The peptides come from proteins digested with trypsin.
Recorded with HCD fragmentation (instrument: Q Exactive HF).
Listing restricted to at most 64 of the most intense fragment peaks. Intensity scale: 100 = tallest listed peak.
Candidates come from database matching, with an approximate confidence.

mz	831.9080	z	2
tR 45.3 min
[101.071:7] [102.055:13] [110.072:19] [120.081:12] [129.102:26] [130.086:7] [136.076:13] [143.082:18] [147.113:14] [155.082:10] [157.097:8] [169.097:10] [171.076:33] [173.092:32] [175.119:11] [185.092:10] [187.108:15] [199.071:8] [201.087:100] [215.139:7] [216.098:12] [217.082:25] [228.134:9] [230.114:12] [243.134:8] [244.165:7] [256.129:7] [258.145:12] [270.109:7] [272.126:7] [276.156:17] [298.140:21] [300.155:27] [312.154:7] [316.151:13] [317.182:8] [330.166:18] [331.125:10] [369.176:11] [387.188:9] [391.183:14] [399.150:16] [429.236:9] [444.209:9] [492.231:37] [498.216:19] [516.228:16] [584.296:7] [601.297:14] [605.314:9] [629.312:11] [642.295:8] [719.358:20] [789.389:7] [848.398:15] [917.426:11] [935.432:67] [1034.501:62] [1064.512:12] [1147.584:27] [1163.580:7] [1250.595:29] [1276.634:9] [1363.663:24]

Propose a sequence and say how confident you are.
- AEVSEIVSENITDEK: high

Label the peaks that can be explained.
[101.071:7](?) [102.055:13](imm E) [110.072:19](?) [120.081:12](?) [129.102:26](y1-H2O) [130.086:7](y1-NH3) [136.076:13](?) [143.082:18](?) [147.113:14](y1) [155.082:10](?) [157.097:8](?) [169.097:10](int(VS-H2O)) [171.076:33](?) [173.092:32](a2) [175.119:11](?) [185.092:10](?) [187.108:15](int(VS)) [199.071:8](int(SE-H2O)) [201.087:100](b2) [215.139:7](int(IT)) [216.098:12](?) [217.082:25](int(SE)) [228.134:9](int(NI)) [230.114:12](?) [243.134:8](int(EI)) [244.165:7](?) [256.129:7](?) [258.145:12](y2-H2O) [270.109:7](?) [272.126:7](?) [276.156:17](y2) [298.140:21](int(EVS-H2O)) [300.155:27](b3) [312.154:7](int(SEI-H2O)) [316.151:13](int(EVS)) [317.182:8](?) [330.166:18](int(SEI)) [331.125:10](int(SEN)) [369.176:11](b4-H2O) [387.188:9](b4) [391.183:14](y3) [399.150:16](?) [429.236:9](int(VSEI)) [444.209:9](int(SENI)) [492.231:37](y4) [498.216:19](b5-H2O) [516.228:16](b5) [584.296:7](?) [601.297:14](?) [605.314:9](y5) [629.312:11](b6) [642.295:8](?) [719.358:20](y6) [789.389:7](?) [848.398:15](y7) [917.426:11](y8-H2O) [935.432:67](y8) [1034.501:62](y9) [1064.512:12](?) [1147.584:27](y10) [1163.580:7](?) [1250.595:29](?) [1276.634:9](y11) [1363.663:24](y12)

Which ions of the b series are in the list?
b2, b3, b4, b5 and b6.